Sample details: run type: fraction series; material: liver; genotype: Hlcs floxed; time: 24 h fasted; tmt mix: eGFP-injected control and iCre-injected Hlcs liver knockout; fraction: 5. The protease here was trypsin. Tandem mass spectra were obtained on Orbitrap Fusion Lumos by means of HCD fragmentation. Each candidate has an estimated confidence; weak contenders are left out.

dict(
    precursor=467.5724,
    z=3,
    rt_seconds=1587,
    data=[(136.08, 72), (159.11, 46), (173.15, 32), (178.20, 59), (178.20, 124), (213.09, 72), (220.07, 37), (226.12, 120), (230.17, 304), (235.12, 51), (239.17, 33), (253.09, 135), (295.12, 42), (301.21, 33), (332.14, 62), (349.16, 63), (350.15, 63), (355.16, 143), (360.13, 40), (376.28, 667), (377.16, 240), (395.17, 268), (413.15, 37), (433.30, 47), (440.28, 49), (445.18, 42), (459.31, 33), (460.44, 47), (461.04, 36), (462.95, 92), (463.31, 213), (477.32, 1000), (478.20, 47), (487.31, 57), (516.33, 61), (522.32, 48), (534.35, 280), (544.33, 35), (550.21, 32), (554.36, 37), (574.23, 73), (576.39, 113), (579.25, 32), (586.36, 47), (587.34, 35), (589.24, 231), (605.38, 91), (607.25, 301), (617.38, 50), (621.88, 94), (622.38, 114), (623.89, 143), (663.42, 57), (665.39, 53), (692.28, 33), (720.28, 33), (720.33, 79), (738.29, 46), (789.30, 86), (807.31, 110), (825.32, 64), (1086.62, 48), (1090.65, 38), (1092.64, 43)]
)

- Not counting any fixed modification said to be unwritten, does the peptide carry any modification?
  Yes. To report: a TMT 6/10/11-plex tag on K10.

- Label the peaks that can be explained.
  376.28 [y1 +K(+229.16)] | 477.32 [y2 +T] | 239.17 [y2 2+] | 576.39 [y3 +V] | 663.42 [y4 +S] | 395.17 [b3 +EQH] | 607.25 [b5 +PD] | 738.29 [b6 +M] | 825.32 [b7 +S] | 459.31 [y2-H2O] | 377.16 [b3-H2O] | 589.24 [b5-H2O] | 295.12 [b5-H2O 2+] | 720.28 [b6-H2O] | 807.31 [b7-H2O] | 579.25 [a5] | 213.09 [PD internal] | 235.12 [HP internal] | 350.15 [HPD internal] | 478.20 [QHPD internal] | 230.17 [tag ion]

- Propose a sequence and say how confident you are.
  EQHPDMSVTK(+229.16)
Confidence in the match: very strong

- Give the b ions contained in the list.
  b3, b5, b6 and b7.